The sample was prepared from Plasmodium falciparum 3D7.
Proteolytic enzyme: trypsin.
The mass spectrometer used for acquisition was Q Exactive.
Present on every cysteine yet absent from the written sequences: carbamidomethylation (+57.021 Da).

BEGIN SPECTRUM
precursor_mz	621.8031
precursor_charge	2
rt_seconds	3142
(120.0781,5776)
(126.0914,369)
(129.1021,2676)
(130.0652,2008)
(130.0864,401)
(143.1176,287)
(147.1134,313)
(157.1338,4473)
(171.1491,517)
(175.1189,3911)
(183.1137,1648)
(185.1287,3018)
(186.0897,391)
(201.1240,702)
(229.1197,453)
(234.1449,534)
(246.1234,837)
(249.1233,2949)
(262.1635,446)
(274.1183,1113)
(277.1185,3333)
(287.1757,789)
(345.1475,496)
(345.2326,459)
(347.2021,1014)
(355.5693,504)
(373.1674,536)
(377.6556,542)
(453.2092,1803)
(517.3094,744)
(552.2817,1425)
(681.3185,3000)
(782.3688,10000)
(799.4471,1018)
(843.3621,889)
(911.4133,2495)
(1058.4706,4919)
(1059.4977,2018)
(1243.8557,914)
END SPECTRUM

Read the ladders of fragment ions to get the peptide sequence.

The precursor at m/z 621.8031 with charge 2+ has a neutral mass of 1241.592 Da.

For the y series, read from the C-terminus and start from water plus a proton (19.018):
y1 175.1189: +156.1011 = R
y3 453.2092: +278.0903 = maybe D + Y, or F + M, or M + M(+15.99); order not shown
y4 552.2817: +99.0725 = V
y5 681.3185: +129.0368 = E
y6 782.3688: +101.0503 = T
y7 911.4133: +129.0445 = E
y8 1058.4706: +147.0573 = F
Mass difference, last y ion to MH+: 184.13 = maybe A + L/I; order not shown

These steps get as far as <gap 184.13>FETEV<gap 278.0903>R, leaving the gaps open.

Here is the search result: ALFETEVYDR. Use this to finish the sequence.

184.13: AL, 184.121 by calculation
278.0903: YD, 278.090 by calculation
The peptide's calculated mass is 1241.593 Da.

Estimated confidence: 0.99
Matched peaks: 157.13 [a2]; 175.12 [y1]; 185.13 [b2]; 201.12 [internal EV-CO]; 229.12 [internal EV]; 249.12 [internal FE-CO]; 277.12 [internal FE]; 453.21 [y3]; 552.28 [y4]; 681.32 [y5]; 782.37 [y6]; 911.41 [y7]; 1058.47 [y8]